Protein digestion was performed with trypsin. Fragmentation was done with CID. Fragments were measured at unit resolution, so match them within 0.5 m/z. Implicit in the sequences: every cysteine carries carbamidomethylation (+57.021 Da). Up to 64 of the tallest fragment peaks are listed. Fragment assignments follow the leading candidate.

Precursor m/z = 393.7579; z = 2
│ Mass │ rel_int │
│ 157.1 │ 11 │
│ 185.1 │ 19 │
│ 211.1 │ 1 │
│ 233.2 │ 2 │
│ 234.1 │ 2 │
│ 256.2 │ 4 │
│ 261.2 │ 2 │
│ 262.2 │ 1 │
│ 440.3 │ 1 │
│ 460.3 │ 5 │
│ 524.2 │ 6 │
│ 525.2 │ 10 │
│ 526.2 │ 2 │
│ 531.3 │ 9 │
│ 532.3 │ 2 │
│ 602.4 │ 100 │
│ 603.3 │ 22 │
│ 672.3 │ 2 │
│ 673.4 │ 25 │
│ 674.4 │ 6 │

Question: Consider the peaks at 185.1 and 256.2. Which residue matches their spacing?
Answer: Observed difference: 71.1. Matching residue: alanine (A). Residue mass: 71.0.

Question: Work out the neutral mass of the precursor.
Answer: Computed: 785.501 Da. Method: (m/z − 1.00728) × 2.

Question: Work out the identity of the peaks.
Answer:
460.3,y4
531.3,y5 +A
602.4,y6 +A
673.4,y7 +A
185.1,b2 +IA
256.2,b3 +A
440.3,b5 +AL
157.1,a2
532.3,y5+i
603.3,y6+i
674.4,y7+i

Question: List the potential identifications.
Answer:
* IAAALSIK: 0.99